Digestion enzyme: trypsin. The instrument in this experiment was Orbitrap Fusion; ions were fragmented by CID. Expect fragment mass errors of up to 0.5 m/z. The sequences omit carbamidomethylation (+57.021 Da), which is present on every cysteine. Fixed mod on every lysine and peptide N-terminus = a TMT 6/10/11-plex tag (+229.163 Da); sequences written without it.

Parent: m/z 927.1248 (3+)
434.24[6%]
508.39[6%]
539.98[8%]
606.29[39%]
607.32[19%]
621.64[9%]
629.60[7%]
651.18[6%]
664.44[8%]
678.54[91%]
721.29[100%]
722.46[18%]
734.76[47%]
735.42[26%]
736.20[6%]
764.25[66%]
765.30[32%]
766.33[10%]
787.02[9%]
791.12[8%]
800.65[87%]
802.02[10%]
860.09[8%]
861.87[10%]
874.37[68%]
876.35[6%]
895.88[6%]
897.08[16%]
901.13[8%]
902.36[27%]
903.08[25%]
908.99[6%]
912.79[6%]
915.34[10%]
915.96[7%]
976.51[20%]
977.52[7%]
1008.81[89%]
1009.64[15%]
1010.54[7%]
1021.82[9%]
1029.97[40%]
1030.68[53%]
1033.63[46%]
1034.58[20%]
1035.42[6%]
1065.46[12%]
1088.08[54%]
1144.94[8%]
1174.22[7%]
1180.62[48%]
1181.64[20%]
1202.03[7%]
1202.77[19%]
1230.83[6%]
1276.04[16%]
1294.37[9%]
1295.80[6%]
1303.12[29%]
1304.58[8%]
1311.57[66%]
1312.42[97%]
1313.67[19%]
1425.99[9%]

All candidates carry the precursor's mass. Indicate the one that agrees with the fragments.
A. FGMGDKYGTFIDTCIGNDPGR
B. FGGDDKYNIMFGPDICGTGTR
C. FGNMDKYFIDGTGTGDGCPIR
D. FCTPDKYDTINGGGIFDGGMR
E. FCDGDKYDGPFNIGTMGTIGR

FGGDDKYNIMFGPDICGTGTR, option B.

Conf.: 99%
Peak assignments: {"y6": 651.18, "y7": 764.25, "y9": 976.51, "y10": 1033.63, "y11": 1180.62, "y12": 1311.57, "y16++": 1029.97, "y20++": 1202.03, "y20+++": 802.02, "b4": 606.29, "b5": 721.29, "b6++": 539.98, "b7++": 621.64, "b8++": 678.54, "b9++": 734.76, "b10++": 800.65, "b11++": 874.37, "b12++": 902.36, "b14++": 1008.81, "b15++": 1065.46, "b20++": 1303.12, "y10-H2O++": 508.39, "b4 iso1": 607.32, "b5 iso1": 722.46, "y7 iso1": 765.30, "y9 iso1": 977.52, "y10 iso1": 1034.58, "y11 iso1": 1181.64}